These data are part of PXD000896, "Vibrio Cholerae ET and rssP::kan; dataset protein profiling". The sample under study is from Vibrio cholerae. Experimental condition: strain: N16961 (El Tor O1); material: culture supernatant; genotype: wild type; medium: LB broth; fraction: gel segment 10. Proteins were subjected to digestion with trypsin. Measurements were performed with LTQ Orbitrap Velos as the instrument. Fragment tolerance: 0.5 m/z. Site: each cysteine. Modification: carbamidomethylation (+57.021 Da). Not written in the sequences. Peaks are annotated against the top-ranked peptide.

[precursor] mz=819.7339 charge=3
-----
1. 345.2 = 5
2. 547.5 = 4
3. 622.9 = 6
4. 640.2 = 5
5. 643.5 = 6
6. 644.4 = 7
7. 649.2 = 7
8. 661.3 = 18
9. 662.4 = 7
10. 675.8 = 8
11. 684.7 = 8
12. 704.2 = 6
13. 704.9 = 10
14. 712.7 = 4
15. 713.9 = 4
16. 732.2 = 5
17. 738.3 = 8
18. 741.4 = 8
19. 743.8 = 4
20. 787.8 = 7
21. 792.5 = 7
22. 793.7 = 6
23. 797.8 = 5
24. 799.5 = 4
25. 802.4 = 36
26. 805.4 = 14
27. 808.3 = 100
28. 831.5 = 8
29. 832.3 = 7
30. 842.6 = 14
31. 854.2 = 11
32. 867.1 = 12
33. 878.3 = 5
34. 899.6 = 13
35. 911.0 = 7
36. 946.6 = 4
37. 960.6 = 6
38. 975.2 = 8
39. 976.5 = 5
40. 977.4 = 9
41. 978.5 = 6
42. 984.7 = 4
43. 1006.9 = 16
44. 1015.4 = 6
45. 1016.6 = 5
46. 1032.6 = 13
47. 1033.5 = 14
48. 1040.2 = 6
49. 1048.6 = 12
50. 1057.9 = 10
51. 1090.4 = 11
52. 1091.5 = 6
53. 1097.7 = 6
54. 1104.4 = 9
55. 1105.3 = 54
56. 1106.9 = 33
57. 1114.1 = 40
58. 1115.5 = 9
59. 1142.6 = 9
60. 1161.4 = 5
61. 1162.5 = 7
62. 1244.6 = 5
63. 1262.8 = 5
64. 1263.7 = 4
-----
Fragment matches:
345.2: y3 +LGR
547.5: y5 +TT
661.3: y6 +N
831.5: y8 +GI
1032.6: y10 +SN
741.4: y14^2
1115.5: y21^2
878.3: b8
977.4: b9 +V
1090.4: b10 +L
1161.4: b11 +A
842.6: b16^2
1006.9: b19^2 +INT
1015.4: y10-NH3
1244.6: b12-H2O
1104.4: b21-H2O^2
675.8: y13-NH3^2 or y13-H2O^2
662.4: y6 13C
978.5: b9 13C
1091.5: b10 13C
Candidates, best first:
  IDFDENGSVLATYSNGINTTLGR [near certain]
Precursor mass error: -0.8 ppm
Neutral mass: 2456.180 Da
Residues whose order the peaks leave open: I1-D2, F3-S8, T12-Y13, S14-N15, L21-R23